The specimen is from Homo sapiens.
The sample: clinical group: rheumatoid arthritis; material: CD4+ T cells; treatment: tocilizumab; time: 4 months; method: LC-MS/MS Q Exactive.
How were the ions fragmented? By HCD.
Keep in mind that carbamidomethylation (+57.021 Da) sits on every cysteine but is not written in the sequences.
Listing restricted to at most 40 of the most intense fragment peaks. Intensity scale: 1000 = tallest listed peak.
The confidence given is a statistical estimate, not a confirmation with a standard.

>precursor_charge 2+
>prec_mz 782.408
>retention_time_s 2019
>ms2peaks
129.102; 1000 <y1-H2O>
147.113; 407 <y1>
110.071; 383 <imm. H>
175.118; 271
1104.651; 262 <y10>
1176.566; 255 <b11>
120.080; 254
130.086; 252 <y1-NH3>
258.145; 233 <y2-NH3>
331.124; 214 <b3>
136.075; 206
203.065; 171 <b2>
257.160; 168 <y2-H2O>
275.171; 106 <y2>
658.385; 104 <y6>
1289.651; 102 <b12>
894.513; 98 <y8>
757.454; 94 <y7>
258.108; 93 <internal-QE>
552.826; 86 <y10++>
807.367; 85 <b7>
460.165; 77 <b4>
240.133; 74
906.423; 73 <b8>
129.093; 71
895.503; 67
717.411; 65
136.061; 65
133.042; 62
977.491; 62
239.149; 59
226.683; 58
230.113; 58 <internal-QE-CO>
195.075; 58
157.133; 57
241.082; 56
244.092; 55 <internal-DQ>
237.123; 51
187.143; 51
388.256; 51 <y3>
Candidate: SDQEPLHVAQALQK
Probability correct: 99%
Modifications: none | Elemental formula: C67H110N20O23 | Protein match: Plasminogen activator inhibitor 1 (SERPINE1, P05121) | Location: 333-346 | Precursor neutral mass: 1562.801 Da | Residues the ladder does not order: S1-D2, P5-L6, A9-A11